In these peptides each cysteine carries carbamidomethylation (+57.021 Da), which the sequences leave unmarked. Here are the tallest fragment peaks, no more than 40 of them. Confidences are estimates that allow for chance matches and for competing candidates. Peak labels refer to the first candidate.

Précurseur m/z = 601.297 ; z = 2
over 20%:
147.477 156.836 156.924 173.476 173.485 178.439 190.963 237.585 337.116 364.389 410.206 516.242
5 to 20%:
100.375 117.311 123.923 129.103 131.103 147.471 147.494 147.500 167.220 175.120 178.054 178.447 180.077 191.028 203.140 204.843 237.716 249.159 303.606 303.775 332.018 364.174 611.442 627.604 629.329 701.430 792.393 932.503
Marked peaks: 516.242 -> y4, 410.206 -> b5, 792.393 -> y6, 629.329 -> y5, 175.120 -> y1
Proposed peptide: [Gln->pyro-Glu]-QGGLAYIPEDR
Estimated confidence: strong
Mods: cyclisation to pyroglutamate on the N-terminus; Chemical formula: C53H80N14O18; Theoretical neutral mass: 1200.5775 Da; Bonds covered: 4 of 10; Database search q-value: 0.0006; Protein match: Branched chain amino acid ABC transporter, ATP-binding protein (DVU_1070, Q72D59); Observed mass: 1200.579 Da; Order not fixed by the main ion series: Q1-A5, P8-D10

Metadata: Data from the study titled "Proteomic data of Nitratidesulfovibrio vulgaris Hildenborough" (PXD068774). The sample was prepared from Nitratidesulfovibrio vulgaris str. Hildenborough. Sample details: strain: Hildenborough DSM 644; material: whole cell pellet; treatment: no sulfamethoxazole; dose: 0 µM; medium: hydrogen, acetate, sulfate; time: day 31, late stationary phase; extract: tryptic digest of crude extract. Digest: trypsin. Measured on Orbitrap Fusion (HCD).